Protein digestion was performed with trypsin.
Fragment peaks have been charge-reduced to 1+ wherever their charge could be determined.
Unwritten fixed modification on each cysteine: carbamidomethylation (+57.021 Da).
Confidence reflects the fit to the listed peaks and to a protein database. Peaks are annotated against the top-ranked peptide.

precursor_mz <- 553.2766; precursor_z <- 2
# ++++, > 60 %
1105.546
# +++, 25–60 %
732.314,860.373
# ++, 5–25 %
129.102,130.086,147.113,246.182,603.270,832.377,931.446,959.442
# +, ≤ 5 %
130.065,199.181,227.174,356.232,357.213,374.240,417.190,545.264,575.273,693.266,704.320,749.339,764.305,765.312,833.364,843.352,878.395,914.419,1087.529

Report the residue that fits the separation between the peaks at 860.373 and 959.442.
Between the peaks lies a gap of 99.069, matching valine (V), for which the residue mass is 99.068.

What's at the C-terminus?
Lysine [K].

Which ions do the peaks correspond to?
147.113 [y1], 246.182 [y2], 374.240 [y3], 417.190 [b3], 603.270 [b4], 732.314 [b5], 860.373 [b6], 959.442 [b7], 129.102 [y1-H2O], 130.086 [y1-NH3], 356.232 [y3-H2O], 357.213 [y3-NH3], 843.352 [b6-NH3], 575.273 [a4], 704.320 [a5], 832.377 [a6], 931.446 [a7], 1105.546 [precursor]

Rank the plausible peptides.
REMWEQVK
Confidence: 99%

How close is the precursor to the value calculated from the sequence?
That is an error of 0.0 ppm, since the calculated m/z is 553.2766.

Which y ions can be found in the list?
y1, y2 and y3.

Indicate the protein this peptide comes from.
Mitochondrial import receptor subunit TOM70 (SFRICE005413.2, A0A2H1VZ49, Spodoptera frugiperda), residues 123 to 130 (other genes whose proteins hold it: 1).